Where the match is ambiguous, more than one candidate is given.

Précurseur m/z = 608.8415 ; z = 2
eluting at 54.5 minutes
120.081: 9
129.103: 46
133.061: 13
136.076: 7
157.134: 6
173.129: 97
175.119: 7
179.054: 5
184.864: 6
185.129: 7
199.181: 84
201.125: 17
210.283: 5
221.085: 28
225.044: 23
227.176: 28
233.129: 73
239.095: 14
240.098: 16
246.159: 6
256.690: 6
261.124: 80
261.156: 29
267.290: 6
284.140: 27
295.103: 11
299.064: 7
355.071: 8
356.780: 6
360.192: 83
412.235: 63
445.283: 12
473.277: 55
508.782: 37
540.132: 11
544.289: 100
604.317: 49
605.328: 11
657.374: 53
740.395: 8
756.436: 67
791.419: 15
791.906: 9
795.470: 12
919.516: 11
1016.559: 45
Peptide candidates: {"SLPYVLPWKN": 0.99}
Modified residues: none; Elemental formula: C60H89N13O14; Error: +2.7 ppm; Intensity explained: 51%; Bonds covered: 7 of 9; Species: Homo sapiens
Assignments: y1 (133.061), y2 (261.156), y4 (544.289), y5 (657.374), y6 (756.436), y7 (919.516), y8 (1016.559), y8 2+ (508.782), b2 (201.125), a2 (173.129), internal-PYV (360.192), internal-PWK (412.235), internal-LPYV (473.277), immonium Y (136.076)

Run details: The material is from Homo sapiens. Precursors were fragmented using HCD.